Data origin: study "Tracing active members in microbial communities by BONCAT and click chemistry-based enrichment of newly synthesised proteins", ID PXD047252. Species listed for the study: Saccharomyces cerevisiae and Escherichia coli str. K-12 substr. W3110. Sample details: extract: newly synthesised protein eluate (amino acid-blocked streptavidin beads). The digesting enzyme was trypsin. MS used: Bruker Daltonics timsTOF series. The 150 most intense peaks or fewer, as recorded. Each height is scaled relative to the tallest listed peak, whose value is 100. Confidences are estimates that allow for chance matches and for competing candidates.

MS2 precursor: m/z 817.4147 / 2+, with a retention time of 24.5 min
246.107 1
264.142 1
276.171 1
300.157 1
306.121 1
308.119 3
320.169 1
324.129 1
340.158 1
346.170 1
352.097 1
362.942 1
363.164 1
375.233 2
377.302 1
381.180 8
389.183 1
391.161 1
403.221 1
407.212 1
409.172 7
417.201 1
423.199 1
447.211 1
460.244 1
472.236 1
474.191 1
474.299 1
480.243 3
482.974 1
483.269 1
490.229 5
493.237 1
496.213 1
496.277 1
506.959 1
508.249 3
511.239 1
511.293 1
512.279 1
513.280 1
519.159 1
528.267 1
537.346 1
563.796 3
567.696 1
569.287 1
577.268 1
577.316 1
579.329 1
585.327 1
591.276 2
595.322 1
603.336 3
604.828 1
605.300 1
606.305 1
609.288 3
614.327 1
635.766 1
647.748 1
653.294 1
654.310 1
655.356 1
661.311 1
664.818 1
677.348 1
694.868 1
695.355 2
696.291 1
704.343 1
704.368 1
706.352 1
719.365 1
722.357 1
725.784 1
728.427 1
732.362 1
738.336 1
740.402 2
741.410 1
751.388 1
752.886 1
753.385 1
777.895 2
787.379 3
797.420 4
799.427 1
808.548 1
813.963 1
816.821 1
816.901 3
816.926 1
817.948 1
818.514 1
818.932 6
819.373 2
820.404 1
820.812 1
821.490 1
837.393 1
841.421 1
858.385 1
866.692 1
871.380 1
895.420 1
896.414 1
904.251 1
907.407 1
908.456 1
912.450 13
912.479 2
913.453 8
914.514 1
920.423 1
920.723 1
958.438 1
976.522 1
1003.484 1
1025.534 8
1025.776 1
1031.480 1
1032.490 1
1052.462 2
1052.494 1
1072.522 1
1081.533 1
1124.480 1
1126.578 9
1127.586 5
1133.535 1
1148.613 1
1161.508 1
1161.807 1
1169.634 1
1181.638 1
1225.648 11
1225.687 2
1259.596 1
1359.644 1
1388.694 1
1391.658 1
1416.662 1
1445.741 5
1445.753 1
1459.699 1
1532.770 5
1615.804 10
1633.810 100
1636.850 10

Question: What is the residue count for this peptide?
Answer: The peptide has 15 residues.

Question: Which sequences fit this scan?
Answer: TSGYVTLDGHEVVTR
ID confidence: 99%
Runners-up: none close

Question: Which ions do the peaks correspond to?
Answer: 1633.81 is precursor, 912.45 is y8, 1225.65 is y11, 1126.58 is y10, 1025.53 is y9, 913.45 is y8+i, 409.17 is b4, 1532.77 is y14, 490.23 is b5-H2O, 1445.74 is y13, 1127.59 is y10+i, 797.42 is y7, 563.80 is y10^2, 609.29 is b6, 508.25 is b5, 480.24 is a5, 603.34 is y5, 740.40 is y6, 591.28 is b6-H2O, 375.23 is y3, 819.37 is b8-H2O, 694.87 is y12^2, 741.41 is y6+i, 722.36 is b7, 276.17 is y2, 604.83 is y11-NH3^2, 585.33 is y5-H2O, 513.28 is y9^2, 1259.60 is b12, 246.11 is b3, 1003.48 is a10, 391.16 is b4-H2O, 895.42 is y8-NH3, 1031.48 is b10, 306.12 is int(GHE-H2O), 1459.70 is b14, 474.30 is y4, 1032.49 is b10+i, 837.39 is b8, 423.20 is int(LDGH), 704.37 is b7-H2O, 1388.69 is y12, 324.13 is int(GHE)